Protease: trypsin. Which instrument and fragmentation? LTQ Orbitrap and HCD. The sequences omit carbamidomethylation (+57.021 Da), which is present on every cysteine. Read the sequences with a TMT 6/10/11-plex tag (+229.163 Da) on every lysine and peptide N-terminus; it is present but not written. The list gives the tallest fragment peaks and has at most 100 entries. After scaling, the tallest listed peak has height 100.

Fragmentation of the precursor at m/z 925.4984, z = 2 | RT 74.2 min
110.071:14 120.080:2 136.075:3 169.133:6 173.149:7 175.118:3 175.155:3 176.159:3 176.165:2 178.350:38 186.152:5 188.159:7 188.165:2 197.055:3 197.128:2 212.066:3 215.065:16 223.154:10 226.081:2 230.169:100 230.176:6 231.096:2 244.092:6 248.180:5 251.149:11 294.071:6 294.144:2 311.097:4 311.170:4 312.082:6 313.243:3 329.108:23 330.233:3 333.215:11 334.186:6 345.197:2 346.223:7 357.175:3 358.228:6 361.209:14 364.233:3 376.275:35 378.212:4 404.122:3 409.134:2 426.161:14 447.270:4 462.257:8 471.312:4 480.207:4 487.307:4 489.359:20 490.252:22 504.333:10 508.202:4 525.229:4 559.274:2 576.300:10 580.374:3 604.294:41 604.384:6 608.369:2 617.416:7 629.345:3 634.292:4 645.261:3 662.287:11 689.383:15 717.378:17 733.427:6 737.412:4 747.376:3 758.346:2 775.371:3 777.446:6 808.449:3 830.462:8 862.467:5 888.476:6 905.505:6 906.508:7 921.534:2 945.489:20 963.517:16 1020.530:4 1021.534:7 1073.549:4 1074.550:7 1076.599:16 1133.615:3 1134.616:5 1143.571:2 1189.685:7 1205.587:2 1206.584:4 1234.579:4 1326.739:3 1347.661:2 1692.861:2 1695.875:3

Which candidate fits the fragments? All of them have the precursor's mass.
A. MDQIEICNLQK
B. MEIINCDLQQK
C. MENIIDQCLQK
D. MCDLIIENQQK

MENIIDQCLQK, listed as C.

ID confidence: 99%
Explained peaks:
* 376.275 = y1
* 504.333 = y2
* 617.416 = y3
* 777.446 = y4
* 905.505 = y5
* 1020.530 = y6
* 1133.615 = y7
* 361.209 = b1
* 490.252 = b2
* 604.294 = b3
* 717.378 = b4
* 830.462 = b5
* 945.489 = b6
* 1073.549 = b7
* 487.307 = y2-NH3
* 888.476 = y5-NH3
* 333.215 = a1
* 462.257 = a2
* 576.300 = a3
* 689.383 = a4
* 357.175 = int ENI
* 404.122 = int DQC
* 230.169 = tag ion
* 906.508 = y5 13C